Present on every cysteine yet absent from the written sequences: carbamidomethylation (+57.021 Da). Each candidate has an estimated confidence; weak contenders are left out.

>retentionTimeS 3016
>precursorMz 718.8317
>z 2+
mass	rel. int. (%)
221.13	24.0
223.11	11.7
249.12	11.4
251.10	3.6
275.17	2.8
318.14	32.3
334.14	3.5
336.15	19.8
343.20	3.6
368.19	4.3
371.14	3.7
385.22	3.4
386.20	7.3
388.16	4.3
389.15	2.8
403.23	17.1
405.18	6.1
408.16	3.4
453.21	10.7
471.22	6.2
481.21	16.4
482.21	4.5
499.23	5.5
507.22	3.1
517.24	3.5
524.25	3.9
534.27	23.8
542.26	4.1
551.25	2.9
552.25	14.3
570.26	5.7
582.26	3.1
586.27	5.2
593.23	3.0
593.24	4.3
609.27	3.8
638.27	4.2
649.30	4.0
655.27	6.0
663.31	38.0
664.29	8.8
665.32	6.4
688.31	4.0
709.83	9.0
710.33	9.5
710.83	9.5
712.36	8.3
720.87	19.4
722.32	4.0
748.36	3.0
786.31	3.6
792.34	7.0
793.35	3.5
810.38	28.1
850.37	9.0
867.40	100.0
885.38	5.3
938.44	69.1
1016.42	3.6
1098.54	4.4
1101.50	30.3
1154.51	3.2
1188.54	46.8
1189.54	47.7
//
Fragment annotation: y2 275.17, y3 403.23, y4 534.27, y5 663.31, y6 810.38, y7 867.40, y8 938.44, y9 1101.50, y9(2+) 551.25, y10 1188.54, b2 249.12, b3 336.15, b5 570.26, y3-NH3 386.20, y4-NH3 517.24, y6-NH3 793.35, y7-NH3 850.37, b3-H2O 318.14, b4-H2O 481.21, b5-H2O 552.25, b6-H2O 609.27, b8-H2O 885.38, b9-H2O 1016.42, a2 221.13, a5 542.26, precursor-H2O(2+) 709.83, int(GFE) 334.14, int(MQQ) 388.16, int(EMQ) 389.15, int(AGFE) 405.18, precursor-H2O(2+) 13C 710.33, precursor-H2O(2+) 13C2 710.83, y10 13C 1189.54
Best candidate: TFSYAGFEMQQK (prob. 99%)
Elemental formula: C65H93N15O20S; Calculated mass: 1435.6442 Da; Precursor error: +3.2 ppm; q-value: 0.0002; Neutral mass: 1435.649 Da

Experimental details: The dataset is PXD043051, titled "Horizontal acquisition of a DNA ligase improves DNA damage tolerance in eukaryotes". The specimen is from Adineta vaga. Recorded for this sample: material: whole animal soluble protein extract. The proteins were cleaved with trypsin. Spectra were acquired on timsTOF Pro.